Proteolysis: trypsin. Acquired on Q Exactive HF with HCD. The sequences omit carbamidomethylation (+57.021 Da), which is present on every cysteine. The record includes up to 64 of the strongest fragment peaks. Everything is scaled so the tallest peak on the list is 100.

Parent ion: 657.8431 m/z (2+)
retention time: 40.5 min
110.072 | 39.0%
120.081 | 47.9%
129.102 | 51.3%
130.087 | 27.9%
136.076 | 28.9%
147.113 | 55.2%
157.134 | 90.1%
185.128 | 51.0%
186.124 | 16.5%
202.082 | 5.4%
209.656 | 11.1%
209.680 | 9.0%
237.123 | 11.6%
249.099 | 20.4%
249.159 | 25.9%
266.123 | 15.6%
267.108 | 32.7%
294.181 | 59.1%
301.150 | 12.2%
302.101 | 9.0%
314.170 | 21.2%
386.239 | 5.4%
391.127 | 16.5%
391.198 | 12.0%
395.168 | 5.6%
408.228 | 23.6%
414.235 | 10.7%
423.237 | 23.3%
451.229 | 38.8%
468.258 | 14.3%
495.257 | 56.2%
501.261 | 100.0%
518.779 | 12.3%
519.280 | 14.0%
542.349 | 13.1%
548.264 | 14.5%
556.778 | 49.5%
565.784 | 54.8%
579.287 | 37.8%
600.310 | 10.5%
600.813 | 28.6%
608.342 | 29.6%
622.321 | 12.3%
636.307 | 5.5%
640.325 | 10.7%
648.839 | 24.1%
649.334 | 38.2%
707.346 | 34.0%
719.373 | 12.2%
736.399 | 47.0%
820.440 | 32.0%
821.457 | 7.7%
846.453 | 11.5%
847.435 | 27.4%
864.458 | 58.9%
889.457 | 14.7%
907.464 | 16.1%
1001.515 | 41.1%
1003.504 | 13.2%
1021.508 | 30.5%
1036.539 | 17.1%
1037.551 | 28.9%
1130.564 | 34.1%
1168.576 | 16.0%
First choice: AIEHQQLSNFK
Posterior probability: 99%
Modifications: none
Molecular formula: C58H91N17O18
Theoretical neutral mass: 1313.6728 Da
Error: -0.9 ppm
Explained intensity: 81%
From protein: Aminopeptidase (BSQ49_02740, A0A3S6QNL7)
Residues: 4-14
Peak annotations: y8 2+ 501.261 | a2 157.134 | y2 294.181 | y7 864.458 | y4 495.257 | y1 147.113 | y9 2+ 565.784 | y1-H2O 129.102 | b2 185.128 | y9-H2O 2+ 556.778 | immonium F 120.081 | y6 736.399 | y8 1001.515 | immonium H 110.072 | b4 451.229 | precursor-NH3 2+ 649.334 | b5 579.287 | y9 1130.564 | b6 707.346 | internal EH 267.108 | b7 820.440 | b9 1021.508 | y5 608.342 | y1-NH3 130.087 | y7-NH3 847.435 | precursor-H2O 2+ 648.839 | y3 408.228 | a4 423.237 | b3 314.170 | internal EH-H2O 249.099 | b8 907.464 | b10 1168.576 | internal HQ 266.123 | b8-H2O 889.457 | b9-H2O 1003.504 | y10 2+ 622.321 | y6-NH3 719.373 | y3-NH3 391.198 | y7-H2O 846.453 | internal EHQ 395.168 | internal SN 202.082